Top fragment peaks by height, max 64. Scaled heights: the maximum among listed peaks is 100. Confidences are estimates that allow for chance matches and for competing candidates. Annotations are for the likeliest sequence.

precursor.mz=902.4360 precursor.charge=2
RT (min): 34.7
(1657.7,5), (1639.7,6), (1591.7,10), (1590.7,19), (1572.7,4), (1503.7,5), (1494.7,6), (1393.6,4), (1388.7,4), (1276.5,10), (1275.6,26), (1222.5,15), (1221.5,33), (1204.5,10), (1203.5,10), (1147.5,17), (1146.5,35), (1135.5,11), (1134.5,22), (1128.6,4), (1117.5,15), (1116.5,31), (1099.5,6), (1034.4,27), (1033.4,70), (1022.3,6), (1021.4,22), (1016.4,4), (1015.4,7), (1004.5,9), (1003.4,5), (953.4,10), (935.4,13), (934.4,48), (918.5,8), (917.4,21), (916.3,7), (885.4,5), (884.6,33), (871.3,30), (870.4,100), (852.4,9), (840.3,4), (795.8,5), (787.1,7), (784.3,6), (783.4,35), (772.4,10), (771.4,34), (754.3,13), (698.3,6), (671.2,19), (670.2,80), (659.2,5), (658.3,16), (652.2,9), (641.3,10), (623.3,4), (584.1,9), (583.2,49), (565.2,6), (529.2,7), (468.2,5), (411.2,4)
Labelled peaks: [(411.2, "y3"), (468.2, "y4"), (529.2, "b5"), (565.2, "y5-18"), (583.2, "y5"), (584.1, "y5 iso1"), (641.3, "b6-17"), (652.2, "y6-18"), (658.3, "b6"), (659.2, "b6 iso1"), (670.2, "y6"), (671.2, "y6 iso1"), (754.3, "b7-17"), (771.4, "b7"), (772.4, "b7 iso1"), (783.4, "y7"), (784.3, "y7 iso1"), (795.8, "y14^2+"), (852.4, "y8-18"), (870.4, "y8"), (871.3, "y8 iso1"), (916.3, "b8-18"), (917.4, "b8-17"), (918.5, "b8-17 iso1"), (934.4, "b8"), (935.4, "b8 iso1"), (1003.4, "b9-18"), (1004.5, "b9-17"), (1015.4, "y9-18"), (1021.4, "b9"), (1022.3, "b9 iso1"), (1033.4, "y9"), (1034.4, "y9 iso1"), (1116.5, "b10-18"), (1128.6, "y10-18"), (1134.5, "b10"), (1135.5, "b10 iso1"), (1146.5, "y10"), (1147.5, "y10 iso1"), (1203.5, "b11-18"), (1204.5, "b11-17"), (1221.5, "b11"), (1222.5, "b11 iso1"), (1275.6, "y11"), (1276.5, "y11 iso1"), (1388.7, "y12"), (1393.6, "b13"), (1494.7, "b14"), (1503.7, "y13"), (1572.7, "y14-18"), (1590.7, "y14"), (1591.7, "y14 iso1"), (1639.7, "b15-18"), (1657.7, "b15")]
Ranked matches:
1) NVSDLELYSLSN(deam)GTYK: 98%
PTMs: deamidation on N12
Error: +0.0 ppm

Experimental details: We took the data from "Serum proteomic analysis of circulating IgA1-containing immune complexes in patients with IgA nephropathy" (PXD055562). Experimental condition: organism: Homo sapiens; material: blood serum; extract: polymeric IgA1 fraction. Proteins were cut into peptides with trypsin. The peptides were measured on LTQ Orbitrap Velos. Expect fragment mass errors of up to 0.5 m/z.